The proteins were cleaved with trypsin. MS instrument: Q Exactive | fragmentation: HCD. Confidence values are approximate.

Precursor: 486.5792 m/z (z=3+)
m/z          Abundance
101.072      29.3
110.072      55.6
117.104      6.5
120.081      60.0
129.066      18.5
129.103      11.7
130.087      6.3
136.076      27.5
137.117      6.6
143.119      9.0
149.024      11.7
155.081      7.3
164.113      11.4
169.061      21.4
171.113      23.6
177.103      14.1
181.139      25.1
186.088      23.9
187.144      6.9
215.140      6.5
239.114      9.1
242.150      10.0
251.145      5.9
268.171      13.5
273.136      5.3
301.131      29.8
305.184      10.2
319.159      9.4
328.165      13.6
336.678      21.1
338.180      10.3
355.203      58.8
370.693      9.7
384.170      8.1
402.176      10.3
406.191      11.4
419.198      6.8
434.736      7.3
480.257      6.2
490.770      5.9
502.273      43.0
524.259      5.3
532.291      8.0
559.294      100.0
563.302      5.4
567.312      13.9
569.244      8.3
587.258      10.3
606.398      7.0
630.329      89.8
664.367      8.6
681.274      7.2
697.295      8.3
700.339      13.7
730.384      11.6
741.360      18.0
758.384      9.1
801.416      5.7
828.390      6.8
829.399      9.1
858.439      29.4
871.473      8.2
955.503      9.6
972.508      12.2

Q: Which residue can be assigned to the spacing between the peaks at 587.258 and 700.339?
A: The observed gap, 113.081, agrees with the residue mass of leucine or isoleucine (L/I), 113.084.

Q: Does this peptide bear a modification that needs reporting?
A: Yes, it bears a heavy SILAC label on R13.

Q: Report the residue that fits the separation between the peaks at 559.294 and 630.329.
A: Between the peaks lies a gap of 71.035, matching alanine (A), for which the residue mass is 71.037.

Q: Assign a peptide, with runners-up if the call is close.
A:
1. GQYHTLQAGFSSR(+6.02), probability 0.99

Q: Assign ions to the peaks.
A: y1 181.139, y2 268.171, y3 355.203, y4 502.273, y5 559.294, y6 630.329, y7 758.384, y8 871.473, b2 186.088, b5 587.258, b6 700.339, y1-NH3 164.113, y2-NH3 251.145, y3-NH3 338.180, y7-NH3 741.360, y7-H2O²⁺ 370.693, y9-NH3 955.503, b2-NH3 169.061, b5-H2O 569.244, b7-NH3²⁺ 406.191, internal AG 129.066, internal TL-CO 187.144, internal TL 215.140, internal HT 239.114, internal LQ 242.150, internal YH-CO 273.136, internal YH 301.131, internal YHT-H2O 384.170, internal YHT 402.176, internal HTLQ 480.257, Imm-Q 101.072, Imm-H 110.072, Imm-F 120.081, Imm-Y 136.076

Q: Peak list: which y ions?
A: y1, y2, y3, y4, y5, y6, y7 and y8.